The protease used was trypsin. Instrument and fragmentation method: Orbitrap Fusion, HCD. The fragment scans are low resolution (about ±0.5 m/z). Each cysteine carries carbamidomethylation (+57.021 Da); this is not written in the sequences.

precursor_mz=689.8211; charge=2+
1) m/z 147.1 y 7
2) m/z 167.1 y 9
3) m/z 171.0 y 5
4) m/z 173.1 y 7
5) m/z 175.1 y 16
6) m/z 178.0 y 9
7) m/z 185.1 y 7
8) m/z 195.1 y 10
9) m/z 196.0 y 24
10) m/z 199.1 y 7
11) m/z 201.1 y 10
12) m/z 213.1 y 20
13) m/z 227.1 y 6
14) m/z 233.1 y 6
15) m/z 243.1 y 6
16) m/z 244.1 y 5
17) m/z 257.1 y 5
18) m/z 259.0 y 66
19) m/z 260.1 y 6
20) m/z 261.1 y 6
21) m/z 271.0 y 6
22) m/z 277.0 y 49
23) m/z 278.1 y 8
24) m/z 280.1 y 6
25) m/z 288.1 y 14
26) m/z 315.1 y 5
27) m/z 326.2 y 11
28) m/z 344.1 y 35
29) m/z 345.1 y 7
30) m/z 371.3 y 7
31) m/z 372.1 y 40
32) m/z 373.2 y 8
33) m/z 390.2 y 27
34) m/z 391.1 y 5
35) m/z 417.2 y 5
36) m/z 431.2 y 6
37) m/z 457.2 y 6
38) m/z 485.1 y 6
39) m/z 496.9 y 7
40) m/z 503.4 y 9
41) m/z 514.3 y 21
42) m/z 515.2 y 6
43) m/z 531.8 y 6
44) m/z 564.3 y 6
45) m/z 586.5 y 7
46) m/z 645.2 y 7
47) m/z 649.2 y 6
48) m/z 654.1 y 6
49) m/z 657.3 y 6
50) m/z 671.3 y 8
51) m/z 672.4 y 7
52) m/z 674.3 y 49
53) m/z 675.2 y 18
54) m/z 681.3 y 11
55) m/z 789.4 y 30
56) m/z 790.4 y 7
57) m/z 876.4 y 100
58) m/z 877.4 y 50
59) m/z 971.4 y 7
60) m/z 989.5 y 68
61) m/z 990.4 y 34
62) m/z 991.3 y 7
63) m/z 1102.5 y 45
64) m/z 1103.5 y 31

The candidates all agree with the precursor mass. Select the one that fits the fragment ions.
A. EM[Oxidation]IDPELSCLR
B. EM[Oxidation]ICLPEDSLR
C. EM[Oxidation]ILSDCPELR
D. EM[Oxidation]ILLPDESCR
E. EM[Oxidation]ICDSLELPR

Candidate C: EM[Oxidation]ILSDCPELR.

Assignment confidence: firm
Marked peaks: 175.1 [y1]; 259.0 [b2-H2O]; 277.0 [b2]; 288.1 [y2]; 372.1 [b3-H2O]; 373.2 [b3-H2O isotope]; 390.2 [b3]; 391.1 [b3 isotope]; 417.2 [y3]; 503.4 [b4]; 514.3 [y4]; 515.2 [y4 isotope]; 657.3 [y5-NH3]; 674.3 [y5]; 675.2 [y5 isotope]; 789.4 [y6]; 790.4 [y6 isotope]; 876.4 [y7]; 877.4 [y7 isotope]; 971.4 [y8-H2O]; 989.5 [y8]; 990.4 [y8 isotope]; 1102.5 [y9]; 1103.5 [y9 isotope]